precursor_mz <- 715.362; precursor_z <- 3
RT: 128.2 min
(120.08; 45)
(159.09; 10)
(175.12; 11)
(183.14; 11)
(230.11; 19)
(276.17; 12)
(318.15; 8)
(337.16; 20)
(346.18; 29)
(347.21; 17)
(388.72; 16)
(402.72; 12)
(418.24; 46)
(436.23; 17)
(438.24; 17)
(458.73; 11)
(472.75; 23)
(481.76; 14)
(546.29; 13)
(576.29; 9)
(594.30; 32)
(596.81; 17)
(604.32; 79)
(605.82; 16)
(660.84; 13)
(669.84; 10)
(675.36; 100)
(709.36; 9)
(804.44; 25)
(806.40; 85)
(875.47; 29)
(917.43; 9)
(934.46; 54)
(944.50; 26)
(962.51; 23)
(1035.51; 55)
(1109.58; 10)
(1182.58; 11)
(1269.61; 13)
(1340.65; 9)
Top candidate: AQHVGTPIASFTQMAWAATR (very strong)
PTMs: none | Chemical formula: C95H146N28O27S | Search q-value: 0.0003 | Species: Heligmosomoides polygyrus | Measured neutral mass: 2143.064 Da
Annotated peaks: 675.36: y6, 806.40: y7, 604.32: y5, 1035.51: y9, 934.46: y8, 418.24: y4, 120.08: imm(F), 594.30: b6, 346.18: b7^2, 875.47: b9, 944.50: b10-H2O, 804.44: b8, 472.75: b10-H2O^2, 962.51: b10, 337.16: b3, 230.11: internal TQ, 436.23: b4, 596.81: b12-H2O^2, 438.24: b9^2, 605.82: b12^2, 481.76: b10^2, 546.29: b11-H2O^2, 1269.61: y11, 660.84: b13-H2O^2, 276.17: y2, 402.72: b8^2, 458.73: y8-H2O^2, 1182.58: y10, 669.84: b13^2, 1109.58: b11, 576.29: b6-H2O, 917.43: y8-NH3, 1340.65: y12, 709.36: p-H2O^3

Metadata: The sample is from Heligmosomoides polygyrus bakeri. Conditions of this sample: material: excretory-secretory products; time: L4 stage (6 days post infection). Digestion: trypsin. Measured on LTQ Orbitrap Elite.